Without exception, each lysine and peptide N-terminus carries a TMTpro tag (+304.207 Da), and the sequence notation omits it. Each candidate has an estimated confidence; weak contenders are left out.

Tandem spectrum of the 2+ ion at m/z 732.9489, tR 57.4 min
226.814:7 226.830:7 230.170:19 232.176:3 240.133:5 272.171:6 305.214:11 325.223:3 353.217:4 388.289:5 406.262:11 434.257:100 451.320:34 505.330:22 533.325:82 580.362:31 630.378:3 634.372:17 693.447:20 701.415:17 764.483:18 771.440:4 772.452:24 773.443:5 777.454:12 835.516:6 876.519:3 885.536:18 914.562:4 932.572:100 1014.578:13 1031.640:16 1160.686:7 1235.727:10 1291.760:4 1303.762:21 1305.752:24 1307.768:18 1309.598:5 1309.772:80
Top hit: EVPAAIQ[+0.9840]K (confidence 0.99)
Intensity explained: 67%; Bonds covered: 7 of 7; Measured neutral mass: 1463.883 Da
Annotation:
240.13: int PAA
305.21: whole tag
353.22: int PAAI
406.26: a1
434.26: b1
451.32: y1
505.33: a2
533.33: b2
580.36: y2
630.38: b3
693.45: y3
701.42: b4
764.48: y4
772.45: b5
835.52: y5
885.54: b6
932.57: y6
1014.58: b7
1031.64: y7

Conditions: Digestion protease: trypsin. The mass spectrometer used for acquisition was Orbitrap Fusion Lumos.